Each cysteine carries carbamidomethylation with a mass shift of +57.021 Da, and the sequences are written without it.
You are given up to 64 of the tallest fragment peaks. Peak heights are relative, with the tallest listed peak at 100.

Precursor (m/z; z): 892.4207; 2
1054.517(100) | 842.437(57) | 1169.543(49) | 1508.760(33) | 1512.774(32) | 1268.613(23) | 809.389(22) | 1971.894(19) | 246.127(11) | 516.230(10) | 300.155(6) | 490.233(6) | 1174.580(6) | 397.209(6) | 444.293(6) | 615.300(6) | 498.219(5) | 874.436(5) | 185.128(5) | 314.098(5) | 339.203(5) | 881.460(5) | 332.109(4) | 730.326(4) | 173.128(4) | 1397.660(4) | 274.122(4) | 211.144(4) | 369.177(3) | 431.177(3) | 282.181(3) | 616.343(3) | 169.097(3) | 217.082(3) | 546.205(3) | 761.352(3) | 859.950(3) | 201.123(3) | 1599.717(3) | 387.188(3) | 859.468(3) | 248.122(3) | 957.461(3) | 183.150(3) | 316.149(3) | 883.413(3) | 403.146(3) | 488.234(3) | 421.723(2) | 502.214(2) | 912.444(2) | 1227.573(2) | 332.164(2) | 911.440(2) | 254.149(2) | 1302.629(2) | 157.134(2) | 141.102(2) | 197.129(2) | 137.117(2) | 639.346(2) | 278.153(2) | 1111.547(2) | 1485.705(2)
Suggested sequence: ALDSEVDPDPEGDLGVR
Match probability: 0.99
Lower-ranked matches: -
Molecular formula: C74H118N20O31
Monoisotopic mass: 1782.8272 Da
Explained intensity: 59%
Cleavages seen: 10 of 16
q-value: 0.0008
Species: Homo sapiens
Precursor neutral mass: 1782.827 Da
Residues whose order the peaks leave open: A1-L2, P10-E11, G12-D13, L14-R17
Fragment assignments: 157.134: a2, 185.128: b2, 217.082: internal SE, 300.155: b3, 314.098: internal DSE-H2O, 316.149: internal LDS, 332.109: internal DSE, 369.177: b4-H2O, 387.188: b4, 421.723: y8^2, 431.177: internal DSEV, 444.293: y4, 488.234: a5, 498.219: b5-H2O, 516.230: b5, 615.300: b6, 616.343: y6, 730.326: b7, 842.437: y8, 883.413: parent-H2O^2, 957.461: y9, 1054.517: y10, 1169.543: y11, 1268.613: y12, 1397.660: y13, 1599.717: y15

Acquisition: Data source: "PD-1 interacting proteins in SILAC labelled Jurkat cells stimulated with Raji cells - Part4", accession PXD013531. The sample material stems from Homo sapiens. The sample: strain: Jurkat T cells with heavy-labelled Raji B cells; material: PD-1-OST affinity-purified complexes from cell lysate; extract: Strep-Tactin affinity purification. Cleaved with trypsin. The instrument used was Orbitrap Fusion Lumos. Note that fragments of known charge are reported as if singly charged.